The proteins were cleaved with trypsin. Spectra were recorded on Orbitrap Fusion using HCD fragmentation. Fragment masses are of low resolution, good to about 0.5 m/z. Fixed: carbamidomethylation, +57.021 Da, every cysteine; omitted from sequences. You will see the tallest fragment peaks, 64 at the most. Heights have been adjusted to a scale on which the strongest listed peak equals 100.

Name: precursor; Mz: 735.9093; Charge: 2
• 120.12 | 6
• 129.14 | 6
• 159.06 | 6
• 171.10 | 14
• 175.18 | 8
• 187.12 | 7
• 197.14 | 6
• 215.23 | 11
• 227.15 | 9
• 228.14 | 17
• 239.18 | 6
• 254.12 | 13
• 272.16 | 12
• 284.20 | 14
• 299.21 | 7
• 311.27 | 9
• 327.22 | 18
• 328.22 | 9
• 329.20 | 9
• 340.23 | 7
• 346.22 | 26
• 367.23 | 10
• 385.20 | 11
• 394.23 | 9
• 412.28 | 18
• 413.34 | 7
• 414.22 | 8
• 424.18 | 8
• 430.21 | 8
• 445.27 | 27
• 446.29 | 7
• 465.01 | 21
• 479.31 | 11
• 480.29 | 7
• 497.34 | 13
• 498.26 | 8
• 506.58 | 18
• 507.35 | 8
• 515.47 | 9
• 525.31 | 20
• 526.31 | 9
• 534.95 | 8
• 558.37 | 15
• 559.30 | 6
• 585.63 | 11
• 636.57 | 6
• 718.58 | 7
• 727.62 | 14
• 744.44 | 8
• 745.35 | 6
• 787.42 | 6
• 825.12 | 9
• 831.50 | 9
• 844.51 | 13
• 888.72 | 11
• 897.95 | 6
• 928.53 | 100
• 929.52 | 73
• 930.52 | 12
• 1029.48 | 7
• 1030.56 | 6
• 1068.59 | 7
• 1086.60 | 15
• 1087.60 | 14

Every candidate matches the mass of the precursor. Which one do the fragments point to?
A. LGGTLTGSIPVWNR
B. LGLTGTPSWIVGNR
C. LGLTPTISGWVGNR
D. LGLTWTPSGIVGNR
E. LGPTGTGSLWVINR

Answer: B
The number of matched b and y ions is 9 for A, 15 for B, 8 for C, 8 for D and 2 for E.

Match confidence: 99%
Fragment annotation: 175.18 [y1], 346.22 [y3], 445.27 [y4], 558.37 [y5], 744.44 [y6], 831.50 [y7], 928.53 [y8], 465.01 [y8^2+], 1029.48 [y9], 1086.60 [y10], 171.10 [b2], 284.20 [b3], 385.20 [b4], 272.16 [y2-NH3], 329.20 [y3-NH3], 1068.59 [y10-H2O], 367.23 [b4-H2O], 424.18 [b5-H2O], 525.31 [b6-H2O], 414.22 [a5], 515.47 [y9^2+ or a6], 159.06 [imm. W], 446.29 [y4 isotope], 526.31 [b6-H2O isotope], 559.30 [y5 isotope], 929.52 [y8 isotope]